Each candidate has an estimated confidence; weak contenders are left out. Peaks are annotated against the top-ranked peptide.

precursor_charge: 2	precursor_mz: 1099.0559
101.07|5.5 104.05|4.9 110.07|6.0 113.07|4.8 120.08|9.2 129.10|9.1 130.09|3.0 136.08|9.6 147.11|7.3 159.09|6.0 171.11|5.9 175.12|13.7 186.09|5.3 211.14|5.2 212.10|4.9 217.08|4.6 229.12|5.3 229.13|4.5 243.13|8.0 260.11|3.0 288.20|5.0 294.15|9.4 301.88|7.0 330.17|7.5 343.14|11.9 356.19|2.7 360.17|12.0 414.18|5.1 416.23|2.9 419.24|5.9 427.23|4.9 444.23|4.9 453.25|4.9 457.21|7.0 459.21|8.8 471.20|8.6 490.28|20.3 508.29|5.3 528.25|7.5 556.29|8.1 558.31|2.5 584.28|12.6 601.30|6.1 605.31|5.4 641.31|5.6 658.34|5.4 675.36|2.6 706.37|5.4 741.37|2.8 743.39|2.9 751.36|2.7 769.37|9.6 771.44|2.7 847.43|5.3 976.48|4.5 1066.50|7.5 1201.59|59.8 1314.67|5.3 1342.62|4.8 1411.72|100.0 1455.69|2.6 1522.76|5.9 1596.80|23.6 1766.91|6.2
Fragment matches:
ion	m/z
y1	175.12
y2	288.20
y3	419.24
y4	490.28
y5	605.31
y7	847.43
y8	976.48
y10	1201.59
y11	1314.67
y12	1411.72
y12++	706.37
y14	1596.80
y16	1766.91
b2	229.13
b3	360.17
b7	658.34
y13-NH3	1522.76
b2-NH3	212.10
b3-NH3	343.14
b4-NH3	414.18
b5-NH3	471.20
b6-NH3	584.28
b7-NH3	641.31
b8-NH3	769.37
int GL	171.11
int GQ	186.09
int PL	211.14
int LD	229.12
int EL	243.13
int MAG	260.11
int GLGQ	356.19
imm Q	101.07
imm M	104.05
Plausible peptides:
  R[+0.9840]AMAGLGQPLPQEELDAMIR, almost certain, 99%
Mods: citrullination on R1 | Elemental formula: C93H157N27O30S2 | Precursor error: -2.7 ppm | Explained intensity: 69% | Backbone bonds with an ion: 15 of 19 | From protein: Calmodulin-like protein 5 (CALML5, Q9NZT1) | Species: Homo sapiens | Order not shown by the fragments: R1-A2, G5-L6, P11-Q12, E14-L15

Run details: Species sampled: Homo sapiens. Sample details: material: saliva; clinical group: healthy; fraction: 6. Digest: trypsin. The fragmentation method was HCD.